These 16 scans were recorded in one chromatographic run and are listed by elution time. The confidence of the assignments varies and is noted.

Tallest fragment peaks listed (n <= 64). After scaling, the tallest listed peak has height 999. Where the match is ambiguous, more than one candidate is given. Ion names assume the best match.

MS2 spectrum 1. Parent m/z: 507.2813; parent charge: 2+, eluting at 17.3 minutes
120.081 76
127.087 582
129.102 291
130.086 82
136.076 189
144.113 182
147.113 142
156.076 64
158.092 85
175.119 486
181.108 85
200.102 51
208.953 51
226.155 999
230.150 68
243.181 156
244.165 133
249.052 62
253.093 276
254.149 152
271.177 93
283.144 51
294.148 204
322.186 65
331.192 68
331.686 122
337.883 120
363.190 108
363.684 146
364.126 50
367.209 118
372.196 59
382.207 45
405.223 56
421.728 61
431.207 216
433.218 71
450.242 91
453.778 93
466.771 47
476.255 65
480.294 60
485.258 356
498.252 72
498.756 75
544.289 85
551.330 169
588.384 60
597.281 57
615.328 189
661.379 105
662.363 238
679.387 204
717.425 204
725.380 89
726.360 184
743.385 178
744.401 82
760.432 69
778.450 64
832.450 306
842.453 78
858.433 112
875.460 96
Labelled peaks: y1 +K = 147.113; y2 +M[Oxidation] = 294.148; y3 +H = 431.207; y4 +L = 544.289; y5 +A = 615.328; y6 +Q = 743.385; y6++ = 372.196; y7 +V = 842.453; y7++ = 421.728; b2 +K[Carbamyl]V = 271.177; y1-H2O = 129.102; y1-NH3 = 130.086; y2-CH4SO = 230.150; y3-CH4SO = 367.209; y4-CH4SO = 480.294; y5-CH4SO = 551.330; y6-CH4SO = 679.387; y6-NH3 = 726.360; y6-NH3++ = 363.684; y7-CH4SO = 778.450; b2-NH3 = 254.149; b3-NH3 = 382.207; a1 = 144.113; a2 = 243.181; internal-ALH = 322.186; internal-QALH = 450.242
Sequence: K[Carbamyl]VQALHM[Oxidation]K, 0.90
Modified residues: carbamylation on K1 and oxidation on M7
Elemental formula: C43H76N14O12S
Precursor mass error: -0.7 ppm
Protein: RNA helicase (PTSG_00085, F2TVH0)
Position in protein: 219-226
Precursor neutral mass: 1012.548 Da
Residues the ladder does not order: none

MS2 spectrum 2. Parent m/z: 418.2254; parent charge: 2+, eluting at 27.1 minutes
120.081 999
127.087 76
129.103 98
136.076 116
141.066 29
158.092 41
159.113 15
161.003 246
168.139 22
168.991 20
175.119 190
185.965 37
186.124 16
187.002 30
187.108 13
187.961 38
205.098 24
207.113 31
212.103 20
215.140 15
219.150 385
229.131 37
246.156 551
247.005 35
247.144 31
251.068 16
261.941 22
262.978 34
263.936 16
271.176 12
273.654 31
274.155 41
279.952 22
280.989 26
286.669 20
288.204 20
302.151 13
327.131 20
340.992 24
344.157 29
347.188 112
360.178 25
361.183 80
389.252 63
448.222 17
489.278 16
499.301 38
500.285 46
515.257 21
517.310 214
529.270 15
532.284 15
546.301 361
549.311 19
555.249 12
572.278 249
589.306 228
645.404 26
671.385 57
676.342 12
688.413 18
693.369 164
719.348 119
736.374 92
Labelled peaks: y1 +R = 175.119; y2 +A = 246.156; y3 +D = 361.183; y4 +K = 489.278; y5 +G = 546.301; y5++ = 273.654; y6 +F = 693.369; y6++ = 347.188; y1-NH3 = 158.092; y2-NH3 = 229.131; y3-NH3 = 344.157; y5-NH3 = 529.270; y6-NH3 = 676.342; b5-H2O = 572.278; internal-GK = 186.124; internal-FG = 205.098; internal-FGKD = 448.222; Imm-F = 120.081
Sequence: [Carbamyl]-VFGKDAR, 0.85
Modified residues: carbamylation on the N-terminus
Elemental formula: C36H58N12O11
Precursor mass error: +1.7 ppm
Protein: Protein transport protein SEC23 (PTSG_01526, F2U0L5)
Position in protein: 399-405
Precursor neutral mass: 834.436 Da
Residues the ladder does not order: none

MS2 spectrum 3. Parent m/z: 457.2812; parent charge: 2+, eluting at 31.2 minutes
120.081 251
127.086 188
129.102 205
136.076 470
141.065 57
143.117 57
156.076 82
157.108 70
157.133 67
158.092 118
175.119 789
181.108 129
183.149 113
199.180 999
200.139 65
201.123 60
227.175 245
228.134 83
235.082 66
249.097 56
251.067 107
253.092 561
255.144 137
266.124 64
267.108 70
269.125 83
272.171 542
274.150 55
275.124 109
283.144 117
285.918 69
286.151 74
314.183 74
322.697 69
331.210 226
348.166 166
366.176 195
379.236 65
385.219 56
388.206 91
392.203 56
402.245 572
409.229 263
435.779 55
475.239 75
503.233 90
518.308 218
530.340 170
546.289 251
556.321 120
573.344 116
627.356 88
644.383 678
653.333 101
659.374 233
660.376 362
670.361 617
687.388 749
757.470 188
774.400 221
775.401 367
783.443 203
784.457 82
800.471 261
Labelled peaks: y1 +R = 175.119; y3 +GV = 331.210; y4 +A = 402.245; y5 +K[Carbamyl] = 573.344; y6 +N = 687.388; y7 +L = 800.471; b2 +IL = 227.175; y1-H2O = 157.108; y1-NH3 = 158.092; y3-NH3 = 314.183; y4-NH3 = 385.219; y5-NH3 = 556.321; y6-NH3 = 670.361; y7-NH3 = 783.443; a2 = 199.180; internal-AGV = 228.134
Sequence: ILNK[Carbamyl]AGVR, 0.85
Modified residues: carbamylation on K4
Elemental formula: C39H72N14O11
Precursor mass error: -2.9 ppm
Protein: Fructose-2,6-bisphosphatase (PTSG_12869, F2UMA7)
Position in protein: 134-141
Precursor neutral mass: 912.548 Da
Residues the ladder does not order: G6-V7

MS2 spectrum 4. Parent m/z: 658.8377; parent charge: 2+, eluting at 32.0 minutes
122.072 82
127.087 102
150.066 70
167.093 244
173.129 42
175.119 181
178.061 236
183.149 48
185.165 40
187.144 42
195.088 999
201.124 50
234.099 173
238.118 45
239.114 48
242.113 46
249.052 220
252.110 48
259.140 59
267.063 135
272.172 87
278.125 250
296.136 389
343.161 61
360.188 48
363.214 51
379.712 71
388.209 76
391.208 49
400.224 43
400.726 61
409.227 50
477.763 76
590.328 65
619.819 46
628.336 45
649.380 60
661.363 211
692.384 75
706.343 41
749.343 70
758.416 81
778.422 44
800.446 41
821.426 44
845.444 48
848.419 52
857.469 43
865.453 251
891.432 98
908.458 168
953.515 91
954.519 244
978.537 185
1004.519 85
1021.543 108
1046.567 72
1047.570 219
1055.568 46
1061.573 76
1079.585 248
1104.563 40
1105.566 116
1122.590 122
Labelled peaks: y1 +R = 175.119; y6 = 692.384; y7 +E = 821.426; y8 +S = 908.458; y9 +I = 1021.543; y10 +T = 1122.590; b2 +GH = 195.088; b3 +T = 296.136; y8-NH3 = 891.432; y9-NH3 = 1004.519; y10-NH3 = 1105.566; b3-H2O = 278.125; b4-H2O = 391.208; a2 = 167.093; internal-IS-CO = 173.129; internal-IS = 201.124; internal-HT = 239.114
Sequence: GHTISEFGK[Carbamyl]AAR, 0.65
Precursor neutral mass: 1315.661 Da

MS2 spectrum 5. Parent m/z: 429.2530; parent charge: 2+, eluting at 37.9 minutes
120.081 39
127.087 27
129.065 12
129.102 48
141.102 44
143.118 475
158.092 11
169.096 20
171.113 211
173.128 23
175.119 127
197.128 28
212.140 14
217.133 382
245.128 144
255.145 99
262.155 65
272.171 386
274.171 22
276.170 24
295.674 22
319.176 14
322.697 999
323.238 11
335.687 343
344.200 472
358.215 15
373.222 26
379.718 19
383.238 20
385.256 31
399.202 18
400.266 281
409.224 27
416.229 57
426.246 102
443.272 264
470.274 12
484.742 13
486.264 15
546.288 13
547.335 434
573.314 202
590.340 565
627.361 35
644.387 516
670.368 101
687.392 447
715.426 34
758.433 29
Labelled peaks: y1 +R = 175.119; y2 +P = 272.171; y3 +K[Carbamyl] = 443.272; y4 +F = 590.340; y4++ = 295.674; y5 +P = 687.392; y5++ = 344.200; y6 +A = 758.433; y6++ = 379.718; b2 +VA = 171.113; y1-NH3 = 158.092; y2-NH3 = 255.145; y3-NH3 = 426.246; y4-NH3 = 573.314; y5-NH3 = 670.368; y5-NH3++ = 335.687; a2 = 143.118; internal-AP-CO = 141.102; internal-AP = 169.096; internal-PF-CO = 217.133; internal-PF = 245.128; internal-FK[Carbamyl] = 319.176; internal-PFK[Carbamyl] = 416.229; Imm-F = 120.081
Sequence: VAPFK[Carbamyl]PR, 0.90
Modified residues: carbamylation on K5
Elemental formula: C40H64N12O9
Precursor mass error: -0.6 ppm
Precursor neutral mass: 856.491 Da
Residues the ladder does not order: none

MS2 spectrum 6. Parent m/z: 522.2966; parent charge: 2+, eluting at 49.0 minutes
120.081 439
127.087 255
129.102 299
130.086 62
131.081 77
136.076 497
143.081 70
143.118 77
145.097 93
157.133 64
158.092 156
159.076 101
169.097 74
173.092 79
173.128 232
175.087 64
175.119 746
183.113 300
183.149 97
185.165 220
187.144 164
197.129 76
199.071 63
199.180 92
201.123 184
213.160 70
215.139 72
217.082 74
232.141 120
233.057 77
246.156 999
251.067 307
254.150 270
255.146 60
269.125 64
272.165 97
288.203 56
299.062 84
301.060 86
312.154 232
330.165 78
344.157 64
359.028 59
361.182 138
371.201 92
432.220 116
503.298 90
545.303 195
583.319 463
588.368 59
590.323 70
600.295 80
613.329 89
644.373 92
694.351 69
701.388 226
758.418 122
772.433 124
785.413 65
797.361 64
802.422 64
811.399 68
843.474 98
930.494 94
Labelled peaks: y1 +R = 175.119; y2 +A = 246.156; y3 +N[Deamidated] = 361.182; y4 +A = 432.220; y5 +L = 545.303; y6 +V = 644.373; y7 +G = 701.388; y8 +A = 772.433; y9 +A = 843.474; y10 +S = 930.494; b2 +LS = 201.123; y1-NH3 = 158.092; y3-NH3 = 344.157; b2-H2O = 183.113; b3-H2O = 254.150; a2 = 173.128; internal-SA-CO = 131.081; internal-AA = 143.081; internal-SA = 159.076; internal-VL-CO = 185.165; internal-VL = 213.160
Sequence: LSAAGVLAN[Deamidated]AR, 0.99
Modified residues: deamidation on N9
Elemental formula: C44H78N14O15
Precursor mass error: +1.5 ppm
Protein: SYO1-like TPR repeats domain-containing protein (PTSG_09496, F2UL63)
Position in protein: 266-276
Precursor neutral mass: 1042.579 Da
Residues the ladder does not order: none

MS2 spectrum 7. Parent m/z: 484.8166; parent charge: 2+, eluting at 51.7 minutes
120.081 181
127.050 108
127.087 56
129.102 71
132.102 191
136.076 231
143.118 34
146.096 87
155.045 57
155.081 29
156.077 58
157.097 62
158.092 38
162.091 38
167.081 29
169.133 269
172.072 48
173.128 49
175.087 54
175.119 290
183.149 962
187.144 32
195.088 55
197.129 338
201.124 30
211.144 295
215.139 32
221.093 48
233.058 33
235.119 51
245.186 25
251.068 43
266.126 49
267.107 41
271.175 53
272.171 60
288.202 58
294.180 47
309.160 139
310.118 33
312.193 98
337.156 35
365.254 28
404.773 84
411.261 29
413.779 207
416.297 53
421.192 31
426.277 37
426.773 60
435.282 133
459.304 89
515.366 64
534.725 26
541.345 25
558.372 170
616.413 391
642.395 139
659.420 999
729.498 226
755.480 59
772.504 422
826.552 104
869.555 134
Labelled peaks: y1 +R = 175.119; y2 +I = 288.202; y3 +K[Carbamyl] = 459.304; y4 +V = 558.372; y5 +T = 659.420; y6 +I = 772.504; y7 +P = 869.555; y7++ = 435.282; b2 +VP = 197.129; b4 +IT = 411.261; y1-NH3 = 158.092; y2-NH3 = 271.175; y4-NH3 = 541.345; y5-NH3 = 642.395; y6-NH3 = 755.480; y7-H2O++ = 426.277; y7-NH3++ = 426.773; a2 = 169.133; internal-TV-CO = 173.128; internal-PI-CO = 183.149; internal-IT-CO = 187.144; internal-TV = 201.124; internal-PI = 211.144; internal-IT = 215.139; internal-PIT-H2O = 294.180; internal-PIT = 312.193
Sequence: VPITVK[Carbamyl]IR, 0.90
Modified residues: carbamylation on K6
Elemental formula: C44H81N13O11
Precursor mass error: +0.8 ppm
Protein: tRNA-dihydrouridine(47) synthase [NAD(P)(+)] (PTSG_02176, F2U1F6)
Position in protein: 386-393
Precursor neutral mass: 967.619 Da
Residues the ladder does not order: none

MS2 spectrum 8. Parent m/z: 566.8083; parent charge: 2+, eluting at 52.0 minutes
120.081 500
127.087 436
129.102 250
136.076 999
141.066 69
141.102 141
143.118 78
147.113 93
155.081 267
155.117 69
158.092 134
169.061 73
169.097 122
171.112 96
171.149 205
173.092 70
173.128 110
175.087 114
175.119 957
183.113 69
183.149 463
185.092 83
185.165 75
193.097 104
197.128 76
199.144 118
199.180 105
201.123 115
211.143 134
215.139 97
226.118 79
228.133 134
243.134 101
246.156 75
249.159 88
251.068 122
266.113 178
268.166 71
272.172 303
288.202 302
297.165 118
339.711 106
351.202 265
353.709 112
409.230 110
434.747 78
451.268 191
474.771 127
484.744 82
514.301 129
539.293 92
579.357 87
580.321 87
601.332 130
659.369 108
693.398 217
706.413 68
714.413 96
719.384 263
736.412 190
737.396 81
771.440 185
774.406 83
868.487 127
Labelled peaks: y1 +R = 175.119; y2 +L = 288.202; y3 +Y = 451.268; y5 +NK[Carbamyl] = 736.412; y1-NH3 = 158.092; y5-NH3 = 719.384; b2-H2O = 169.061; b3-H2O = 266.113; internal-GPI = 268.166; Imm-Y = 136.076
Sequence: EGPINK[Carbamyl]YLR, 0.75
Precursor neutral mass: 1131.602 Da

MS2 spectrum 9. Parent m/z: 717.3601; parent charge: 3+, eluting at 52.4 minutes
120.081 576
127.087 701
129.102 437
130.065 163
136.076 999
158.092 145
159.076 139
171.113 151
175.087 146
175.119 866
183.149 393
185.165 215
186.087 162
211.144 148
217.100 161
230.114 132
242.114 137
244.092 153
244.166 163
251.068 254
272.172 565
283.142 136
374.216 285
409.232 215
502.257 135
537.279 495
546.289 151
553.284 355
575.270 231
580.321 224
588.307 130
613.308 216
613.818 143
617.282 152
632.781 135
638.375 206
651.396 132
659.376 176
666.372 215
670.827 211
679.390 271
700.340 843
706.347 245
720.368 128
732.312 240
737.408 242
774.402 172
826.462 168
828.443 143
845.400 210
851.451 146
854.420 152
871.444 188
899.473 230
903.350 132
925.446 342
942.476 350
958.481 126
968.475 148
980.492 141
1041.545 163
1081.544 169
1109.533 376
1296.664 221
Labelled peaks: y1 +R = 175.119; y3 +AQ = 374.216; y4 +Y = 537.279; y5 +Y = 700.340; y6 +K[Carbamyl] = 871.444; y7 +A = 942.476; y8 +V = 1041.545; b6 = 553.284; b7 +I = 666.372; b8 +A = 737.408; b9 +N = 851.451; b10 +E = 980.492; b11 +E = 1109.533; y1-NH3 = 158.092; y6-NH3 = 854.420; y7-NH3 = 925.446; a7 = 638.375; a11 = 1081.544; internal-PGQ = 283.142; Imm-Y = 136.076
Sequence: GRGPGQIANEEVAK[Carbamyl]YYAQR, 0.90
Modified residues: carbamylation on K14
Elemental formula: C92H144N30O30
Precursor mass error: -3.7 ppm
Protein: NADH:flavin oxidoreductase (PTSG_01100, F2U0T5)
Position in protein: 30-48
Precursor neutral mass: 2149.058 Da
Residues the ladder does not order: G1-Q6, A17-Q18

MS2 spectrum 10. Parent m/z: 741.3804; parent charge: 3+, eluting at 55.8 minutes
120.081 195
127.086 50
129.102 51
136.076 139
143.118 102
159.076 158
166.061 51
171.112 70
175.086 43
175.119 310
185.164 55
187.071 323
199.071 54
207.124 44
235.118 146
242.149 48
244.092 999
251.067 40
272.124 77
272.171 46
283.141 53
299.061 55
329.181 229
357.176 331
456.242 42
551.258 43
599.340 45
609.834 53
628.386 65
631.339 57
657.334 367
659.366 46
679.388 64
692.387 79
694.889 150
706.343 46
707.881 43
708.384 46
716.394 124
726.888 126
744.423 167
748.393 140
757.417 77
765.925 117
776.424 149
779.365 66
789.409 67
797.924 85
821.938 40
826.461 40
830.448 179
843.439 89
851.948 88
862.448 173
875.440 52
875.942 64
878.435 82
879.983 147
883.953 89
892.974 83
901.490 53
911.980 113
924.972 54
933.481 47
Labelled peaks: y1 +R = 175.119; y5 = 692.387; y10++ = 631.339; y12++ +PH = 748.393; y13++ +V = 797.924; y15++ +GD = 883.953; y16++ +V = 933.481; b2 +DA = 187.071; b3 +G = 244.092; b4 +L = 357.176; b5 +V = 456.242; y5-CH4SO = 628.386; y6-H2O = 789.409; y10-CH4SO++ = 599.340; y12-CH4SO++ = 716.394; y13-CH4SO++ = 765.925; y15-CH4SO++ = 851.948; y15-NH3++ = 875.440; y16-CH4SO++ = 901.490; y16-NH3++ = 924.972; a2 = 159.076; a4 = 329.181; internal-AGL = 242.149; internal-VGD = 272.124; y15-NH3++ isotope = 875.942
Sequence: DAGLVGDVPHPSK[Carbamyl]VDTLM[Oxidation]RR, 0.30
Precursor neutral mass: 2221.119 Da

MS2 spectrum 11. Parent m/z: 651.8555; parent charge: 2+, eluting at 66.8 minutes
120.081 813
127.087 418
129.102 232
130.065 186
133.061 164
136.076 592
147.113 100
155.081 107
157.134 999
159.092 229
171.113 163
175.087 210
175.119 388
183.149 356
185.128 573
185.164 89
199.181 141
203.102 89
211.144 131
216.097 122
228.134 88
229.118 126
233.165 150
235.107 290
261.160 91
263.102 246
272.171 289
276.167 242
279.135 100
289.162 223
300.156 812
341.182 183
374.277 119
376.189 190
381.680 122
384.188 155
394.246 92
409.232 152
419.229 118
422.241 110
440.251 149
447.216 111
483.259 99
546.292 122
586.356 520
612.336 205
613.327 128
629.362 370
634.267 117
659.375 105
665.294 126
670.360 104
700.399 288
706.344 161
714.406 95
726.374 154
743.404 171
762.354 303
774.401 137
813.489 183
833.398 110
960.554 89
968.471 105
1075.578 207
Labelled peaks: -
Sequence: no confident match
Precursor neutral mass: 1301.696 Da

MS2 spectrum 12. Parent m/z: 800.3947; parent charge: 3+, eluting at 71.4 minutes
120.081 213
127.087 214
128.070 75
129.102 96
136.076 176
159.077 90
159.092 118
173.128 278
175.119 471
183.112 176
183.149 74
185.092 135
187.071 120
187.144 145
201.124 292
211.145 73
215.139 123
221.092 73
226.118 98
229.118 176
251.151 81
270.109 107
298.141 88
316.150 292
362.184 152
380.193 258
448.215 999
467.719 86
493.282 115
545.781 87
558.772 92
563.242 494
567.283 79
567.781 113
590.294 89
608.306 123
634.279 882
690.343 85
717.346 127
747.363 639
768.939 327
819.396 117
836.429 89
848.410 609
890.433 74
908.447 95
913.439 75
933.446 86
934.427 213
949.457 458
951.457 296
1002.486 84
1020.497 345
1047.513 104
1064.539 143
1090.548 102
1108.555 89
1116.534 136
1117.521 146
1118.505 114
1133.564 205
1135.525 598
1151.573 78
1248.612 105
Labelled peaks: y1 +R = 175.119; y4 +SGE = 448.215; y5 +D = 563.242; y6 +A = 634.279; y7 +L = 747.363; y8 +T = 848.410; y9 +T = 949.457; y10 +A = 1020.497; y11 +D = 1135.525; y12 +I = 1248.612; b3 +ELH = 380.193; b4 +L = 493.282; b5 +D = 608.306; b7 +GK[Carbamyl] = 836.429; b8 +D = 951.457; b9 +L = 1064.539; b10 +S = 1151.573; b12++ +ID = 690.343; y10-H2O = 1002.486; y11-H2O = 1117.521; y11-NH3 = 1118.505; b3-H2O = 362.184; b5-H2O = 590.294; b7-NH3 = 819.396; b8-H2O = 933.446; b8-NH3 = 934.427; b8-NH3++ = 467.719; b9-NH3 = 1047.513; b10-H2O = 1133.564; b10-H2O++ = 567.283; b10-NH3++ = 567.781; b13-NH3++ = 717.346; a2 = 215.139; internal-DA-CO = 159.077; internal-LS-CO = 173.128; internal-LS-H2O = 183.112; internal-DA = 187.071; internal-LS = 201.124; internal-LD = 229.118; internal-LH = 251.151; internal-DLS-H2O = 298.141; internal-DLS = 316.150
Sequence: ELHLDGK[Carbamyl]DLSIDATTLADSGER, 0.90
Modified residues: carbamylation on K7
Elemental formula: C99H163N29O40
Precursor mass error: +0.4 ppm
Protein: Peptidase M1 leukotriene A4 hydrolase/aminopeptidase C-terminal domain-containing protein (PTSG_12699, F2UIG6)
Position in protein: 51-72
Precursor neutral mass: 2398.162 Da
Residues the ladder does not order: E1-H3, G6-K7, S19-E21

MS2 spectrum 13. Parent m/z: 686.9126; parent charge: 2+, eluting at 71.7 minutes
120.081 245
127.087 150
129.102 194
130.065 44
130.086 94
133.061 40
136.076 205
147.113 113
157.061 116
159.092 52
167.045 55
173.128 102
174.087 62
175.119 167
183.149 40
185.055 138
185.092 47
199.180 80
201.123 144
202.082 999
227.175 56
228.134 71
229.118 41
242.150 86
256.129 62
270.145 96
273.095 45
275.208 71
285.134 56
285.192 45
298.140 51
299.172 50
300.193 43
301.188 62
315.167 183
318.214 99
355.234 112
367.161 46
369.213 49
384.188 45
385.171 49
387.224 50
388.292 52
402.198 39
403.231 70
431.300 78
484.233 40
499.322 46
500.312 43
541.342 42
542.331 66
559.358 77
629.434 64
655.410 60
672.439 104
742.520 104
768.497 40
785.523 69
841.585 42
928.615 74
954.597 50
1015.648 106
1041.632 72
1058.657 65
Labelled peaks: y1 +K = 147.113; y2 +K[Carbamyl] = 318.214; y3 +L = 431.300; y4 +Q = 559.358; y5 +L = 672.439; y6 +I = 785.523; y9 +SSV = 1058.657; b2 +SN = 202.082; b3 +L = 315.167; b4 +S = 402.198; y1-H2O = 129.102; y1-NH3 = 130.086; y2-NH3 = 301.188; y4-NH3 = 542.331; y5-NH3 = 655.410; y6-NH3 = 768.497; y8-NH3 = 954.597; y9-NH3 = 1041.632; b2-NH3 = 185.055; b3-NH3 = 298.140; b4-H2O = 384.188; b4-NH3 = 385.171; a2 = 174.087; internal-LS-CO = 173.128; internal-IL-CO = 199.180; internal-LS = 201.123; internal-IL = 227.175; internal-NL = 228.134; internal-LQ = 242.150; internal-LK[Carbamyl] = 285.192; internal-SVI = 300.193; internal-ILQ = 355.234; internal-LSSV = 387.224
Sequence: SNLSSVILQLK[Carbamyl]K, 0.85
Modified residues: carbamylation on K11
Elemental formula: C60H109N17O19
Precursor mass error: +1.5 ppm
Protein: RNA helicase (PTSG_12843, F2UN04)
Position in protein: 307-318
Precursor neutral mass: 1371.811 Da
Residues the ladder does not order: S1-N2, S5-V6

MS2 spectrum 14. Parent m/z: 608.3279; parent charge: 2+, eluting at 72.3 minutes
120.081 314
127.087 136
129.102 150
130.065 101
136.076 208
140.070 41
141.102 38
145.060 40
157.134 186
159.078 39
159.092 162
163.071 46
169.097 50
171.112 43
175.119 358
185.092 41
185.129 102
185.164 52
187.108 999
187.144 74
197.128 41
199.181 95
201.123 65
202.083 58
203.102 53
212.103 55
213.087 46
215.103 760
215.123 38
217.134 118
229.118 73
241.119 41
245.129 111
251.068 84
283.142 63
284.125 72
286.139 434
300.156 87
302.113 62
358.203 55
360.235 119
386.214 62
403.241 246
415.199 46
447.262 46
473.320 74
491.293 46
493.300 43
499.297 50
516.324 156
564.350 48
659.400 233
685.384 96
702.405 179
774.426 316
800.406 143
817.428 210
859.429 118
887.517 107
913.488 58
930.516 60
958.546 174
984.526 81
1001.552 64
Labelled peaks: y1 +R = 175.119; y3 +GK[Carbamyl] = 403.241; y4 +I = 516.324; y5 +W = 702.405; y6 +D = 817.428; y7 +L = 930.516; y8 +A = 1001.552; b2 +DV = 215.103; b3 +A = 286.139; y3-NH3 = 386.214; y4-NH3 = 499.297; y5-NH3 = 685.384; y6-NH3 = 800.406; y7-NH3 = 913.488; y8-NH3 = 984.526; a2 = 187.108; internal-AL-CO = 157.134; internal-VA = 171.112; internal-AL = 185.129; internal-LD-CO = 201.123; internal-LD = 229.118; internal-ALD = 300.156; internal-DW = 302.113; internal-LDW = 415.199; Imm-W = 159.092
Sequence: DVALDWIGK[Carbamyl]R, 0.90
Modified residues: carbamylation on K9
Elemental formula: C54H86N16O16
Precursor mass error: +0.4 ppm
Protein: DNA-directed RNA polymerase subunit beta (PTSG_02289, F2U1S2)
Position in protein: 308-317
Precursor neutral mass: 1214.641 Da
Residues the ladder does not order: D1-V2, G8-K9

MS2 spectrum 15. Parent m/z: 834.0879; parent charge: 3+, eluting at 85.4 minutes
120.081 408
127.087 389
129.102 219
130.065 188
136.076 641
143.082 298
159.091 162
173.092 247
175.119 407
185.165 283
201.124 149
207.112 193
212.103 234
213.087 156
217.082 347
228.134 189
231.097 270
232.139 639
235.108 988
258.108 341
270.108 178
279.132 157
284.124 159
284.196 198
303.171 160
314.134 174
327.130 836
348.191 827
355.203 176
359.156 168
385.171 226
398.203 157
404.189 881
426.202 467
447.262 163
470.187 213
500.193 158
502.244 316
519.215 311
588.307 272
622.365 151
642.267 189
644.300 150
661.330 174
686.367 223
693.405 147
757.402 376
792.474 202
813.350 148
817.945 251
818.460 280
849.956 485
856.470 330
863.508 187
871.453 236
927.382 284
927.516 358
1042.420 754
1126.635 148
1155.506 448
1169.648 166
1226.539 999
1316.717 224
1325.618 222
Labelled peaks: y4 = 502.244; y6 +AI = 686.367; y7 +A = 757.402; y8 +V = 856.470; y9 +A = 927.516; y11 +AK[Carbamyl] = 1169.648; y12 +F = 1316.717; y16++ = 871.453; b2 +AA = 143.082; b3 +D = 258.108; b4 +T = 359.156; y1-H2O = 129.102; y2-NH3 = 201.124; y6-CH4SO = 622.365; y7-CH4SO = 693.405; y8-CH4SO = 792.474; y9-CH4SO = 863.508; b5-H2O = 470.187; b7-H2O = 642.267; internal-PND = 327.130; internal-VPND = 426.202; internal-PNDVFA = 644.300; Imm-F = 120.081
Sequence: AADTETAVPNDVFAK[Carbamyl]AVAAIM[Oxidation]HAK, 0.90
Modified residues: carbamylation on K15 and oxidation on M21
Elemental formula: C108H174N30O36S
Precursor mass error: -0.4 ppm
Protein: 3-methylcrotonyl CoA carboxylase (PTSG_07327, F2UJ36)
Position in protein: 410-433
Precursor neutral mass: 2499.242 Da
Residues the ladder does not order: E5-V8, P9-V12, A14-K15, A19-I20, M21-K24

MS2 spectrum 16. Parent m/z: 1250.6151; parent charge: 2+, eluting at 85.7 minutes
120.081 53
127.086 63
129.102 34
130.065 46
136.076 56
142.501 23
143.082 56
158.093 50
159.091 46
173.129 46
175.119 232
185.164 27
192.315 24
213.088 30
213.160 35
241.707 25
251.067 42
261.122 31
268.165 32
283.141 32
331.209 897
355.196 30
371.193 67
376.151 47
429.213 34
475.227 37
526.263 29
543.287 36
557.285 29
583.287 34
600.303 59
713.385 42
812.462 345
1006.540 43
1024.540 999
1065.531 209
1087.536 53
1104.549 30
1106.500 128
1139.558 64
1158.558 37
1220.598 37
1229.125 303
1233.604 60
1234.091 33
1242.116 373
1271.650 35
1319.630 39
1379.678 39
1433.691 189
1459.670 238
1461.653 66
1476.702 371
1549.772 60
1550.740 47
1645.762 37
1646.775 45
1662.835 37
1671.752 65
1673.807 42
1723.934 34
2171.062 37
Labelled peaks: y1 +R = 175.119; y3 +GV = 331.209; y5 +PD = 543.287; y6 +G = 600.303; y7 +L = 713.385; y8 +V = 812.462; y10 +PD = 1024.540; y11 +D = 1139.558; y19++ = 1065.531; b1 +[Carbamyl]-V = 143.082; b3 +LD = 371.193; b9 = 1104.549; b12 +QED = 1476.702; y1-NH3 = 158.093; y4-NH3 = 429.213; y5-NH3 = 526.263; y6-NH3 = 583.287; y10-H2O = 1006.540; b9-NH3 = 1087.536; b12-NH3 = 1459.670; b14-NH3 = 1671.752; precursor-NH3++ = 1242.116; internal-VL-CO = 185.164; internal-DP = 213.088; internal-VL = 213.160; internal-LGP = 268.165; Imm-F = 120.081
Sequence: [Carbamyl]-VLDITSFREQEDPDVLGPDGVR, 0.85
Modified residues: carbamylation on the N-terminus
Elemental formula: C107H170N30O39
Precursor mass error: -3.4 ppm
Protein: serine--tRNA ligase (PTSG_07277, F2UIY8)
Position in protein: 2-23
Precursor neutral mass: 2499.216 Da
Residues the ladder does not order: L2-D3, I4-E9, Q10-E11, P13-D14, P18-D19, G20-V21

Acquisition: Digestion enzyme: trypsin.